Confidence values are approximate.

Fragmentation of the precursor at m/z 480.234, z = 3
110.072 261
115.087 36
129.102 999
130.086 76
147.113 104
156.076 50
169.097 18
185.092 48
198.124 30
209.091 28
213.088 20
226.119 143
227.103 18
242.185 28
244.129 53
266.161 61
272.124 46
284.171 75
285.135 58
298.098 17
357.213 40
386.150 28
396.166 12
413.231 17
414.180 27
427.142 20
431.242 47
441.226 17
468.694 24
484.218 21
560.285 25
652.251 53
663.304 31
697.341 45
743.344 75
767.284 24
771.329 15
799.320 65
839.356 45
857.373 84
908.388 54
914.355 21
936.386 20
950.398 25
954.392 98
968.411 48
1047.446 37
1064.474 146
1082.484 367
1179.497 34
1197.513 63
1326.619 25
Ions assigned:
y1+: 147.113
y2+: 284.171
y3+: 431.242
y4+: 560.285
y5+: 697.341
y6+: 857.373
y8+: 1082.484
y9+: 1197.513
y10++: 663.304
b2+: 242.185
b3+: 357.213
y1-H2O+: 129.102
y1-NH3+: 130.086
y2-H2O+: 266.161
y3-H2O+: 413.231
y6-H2O+: 839.356
y7-NH3+: 968.411
y7-H2O++: 484.218
y8-H2O+: 1064.474
y9-H2O+: 1179.497
internal-DP-CO: 185.092
internal-PQ-CO: 198.124
internal-DP: 213.088
internal-PQ: 226.119
internal-KD: 244.129
internal-FH: 285.135
internal-C[+57.0215]H: 298.098
internal-PQC[+57.0215]: 386.150
internal-HEF-H2O: 396.166
internal-HEF: 414.180
internal-C[+57.0215]HE: 427.142
internal-PQC[+57.0215]HE: 652.251
internal-PQC[+57.0215]HEF: 799.320
imm. H: 110.072
Possible sequences: {"IKDPQC[+57.0215]HEFHK": "99%"}
Modifications: carbamidomethylation on C6
Monoisotopic mass: 1437.6823 Da
Share of listed intensity explained: 83%
Observed mass: 1437.680 Da
Residues whose order the peaks leave open: P4-Q5

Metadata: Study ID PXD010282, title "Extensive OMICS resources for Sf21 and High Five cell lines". The study covers Spodoptera frugiperda and Trichoplusia ni. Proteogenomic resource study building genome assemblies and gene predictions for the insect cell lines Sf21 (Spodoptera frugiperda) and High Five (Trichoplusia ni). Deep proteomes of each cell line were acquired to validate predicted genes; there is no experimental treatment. Conditions of this sample: strain: Sf21; material: cells; extract: tryptic peptides, high pH reversed-phase prefractionated; method: MaxQuant Andromeda peak list, HCD FTMS. The proteins underwent trypsin digestion. Where isotope peaks gave a fragment's charge, it was converted to its singly charged m/z.